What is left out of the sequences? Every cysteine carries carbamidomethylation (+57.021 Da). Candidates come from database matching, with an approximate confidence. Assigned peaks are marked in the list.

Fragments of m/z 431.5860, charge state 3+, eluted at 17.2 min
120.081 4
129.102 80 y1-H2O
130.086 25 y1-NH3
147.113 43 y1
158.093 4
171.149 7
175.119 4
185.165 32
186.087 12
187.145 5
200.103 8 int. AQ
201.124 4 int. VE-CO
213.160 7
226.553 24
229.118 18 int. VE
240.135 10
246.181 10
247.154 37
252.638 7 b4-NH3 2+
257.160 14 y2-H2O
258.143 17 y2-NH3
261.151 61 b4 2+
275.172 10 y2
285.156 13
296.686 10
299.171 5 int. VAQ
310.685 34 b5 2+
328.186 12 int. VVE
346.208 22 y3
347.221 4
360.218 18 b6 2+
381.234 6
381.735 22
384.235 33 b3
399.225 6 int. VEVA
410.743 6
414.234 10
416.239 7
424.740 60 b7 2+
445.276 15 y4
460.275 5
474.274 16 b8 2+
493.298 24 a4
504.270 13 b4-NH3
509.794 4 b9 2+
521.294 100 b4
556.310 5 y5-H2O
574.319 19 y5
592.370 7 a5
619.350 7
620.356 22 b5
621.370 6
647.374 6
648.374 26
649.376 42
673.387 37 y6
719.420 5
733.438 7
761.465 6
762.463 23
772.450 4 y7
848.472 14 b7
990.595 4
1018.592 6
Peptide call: RINHVVEVAQK (confident)
Modifications: none | Formula: C56H97N19O16 | Mass error: +0.1 ppm | Bonds covered: 8 of 10 | Protein: Methyl-accepting chemotaxis protein (Ferpe_0367, H9UAG4) | Protein positions: 308-318 | Species: Fervidobacterium pennivorans | Measured neutral mass: 1291.736 Da | Order not fixed by the main ion series: R1-N3

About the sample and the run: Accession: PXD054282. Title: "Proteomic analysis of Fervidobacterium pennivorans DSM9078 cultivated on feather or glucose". The analysed material came from Fervidobacterium pennivorans DSM 9078. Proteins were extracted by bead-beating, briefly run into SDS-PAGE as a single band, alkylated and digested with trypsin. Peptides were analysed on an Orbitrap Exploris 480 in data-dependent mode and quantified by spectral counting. Enzyme used for proteolysis: trypsin. Analysis was carried out on Orbitrap Exploris 480.